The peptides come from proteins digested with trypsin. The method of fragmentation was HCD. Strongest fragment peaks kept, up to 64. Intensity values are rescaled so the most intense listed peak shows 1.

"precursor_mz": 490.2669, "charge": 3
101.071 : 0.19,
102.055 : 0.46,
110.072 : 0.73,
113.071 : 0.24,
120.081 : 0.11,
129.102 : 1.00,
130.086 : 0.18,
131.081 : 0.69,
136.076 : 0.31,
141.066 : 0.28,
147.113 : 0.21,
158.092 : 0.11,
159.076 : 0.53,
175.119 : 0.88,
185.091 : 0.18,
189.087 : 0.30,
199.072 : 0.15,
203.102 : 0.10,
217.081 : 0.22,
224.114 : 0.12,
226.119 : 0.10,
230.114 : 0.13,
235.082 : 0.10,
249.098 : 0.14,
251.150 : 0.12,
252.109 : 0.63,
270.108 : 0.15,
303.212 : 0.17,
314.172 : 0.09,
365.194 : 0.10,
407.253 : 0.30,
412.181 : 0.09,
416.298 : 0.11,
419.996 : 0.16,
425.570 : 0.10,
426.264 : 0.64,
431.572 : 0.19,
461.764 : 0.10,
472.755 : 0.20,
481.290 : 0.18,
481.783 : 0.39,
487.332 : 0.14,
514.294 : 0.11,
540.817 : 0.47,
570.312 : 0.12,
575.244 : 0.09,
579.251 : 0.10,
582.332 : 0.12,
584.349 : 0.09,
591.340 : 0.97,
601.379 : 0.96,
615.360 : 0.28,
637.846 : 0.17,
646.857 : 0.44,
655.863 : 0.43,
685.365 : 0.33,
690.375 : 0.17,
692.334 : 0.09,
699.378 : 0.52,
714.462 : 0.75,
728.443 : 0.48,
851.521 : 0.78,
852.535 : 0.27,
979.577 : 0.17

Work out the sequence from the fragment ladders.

The precursor at m/z 490.2669 with charge 3+ has a neutral mass of 1467.779 Da.

Starting from water plus a proton (19.018), the y series reads from the C-terminus:
y1 175.119: +156.101 = R
y2 303.212: +128.093 = K
y3 416.298: +113.086 = L/I
y4 487.332: +71.034 = A
y5 601.379: +114.047 = N
y6 714.462: +113.083 = L/I
y7 851.521: +137.059 = H
y8 979.577: +128.056 = Q
From the last y ion up to MH+: 489.21 = residues not identified by this step

These steps get as far as <gap 489.21>QHLNALKR, leaving the gaps open. Each L may be isoleucine.

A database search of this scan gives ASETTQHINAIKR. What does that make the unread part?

489.21: ASETT, 489.207 by calculation
Whole peptide: calculated 1467.779 Da, measured 1467.779.

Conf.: 0.99
What each peak is: immonium Q = 101.071, immonium E = 102.055, immonium H = 110.072, a2 = 131.081, b2-H2O = 141.066, y1-NH3 = 158.092, b2 = 159.076, y1 = 175.119, internal TT-H2O = 185.091, internal SE-CO = 189.087, internal SE-H2O = 199.072, internal TT = 203.102, internal SE = 217.081, internal TQ = 230.114, internal HI = 251.150, b3-H2O = 270.108, y2 = 303.212, internal HIN = 365.194, y3 = 416.298, y7 2+ = 426.264, y8-NH3 2+ = 481.783, y4 = 487.332, y9 2+ = 540.817, y10-H2O 2+ = 582.332, y5-NH3 = 584.349, y10 2+ = 591.340, y5 = 601.379, y11-H2O 2+ = 646.857, y11 2+ = 655.863, y12-H2O 2+ = 690.375, y12 2+ = 699.378, y6 = 714.462, y7 = 851.521, y8 = 979.577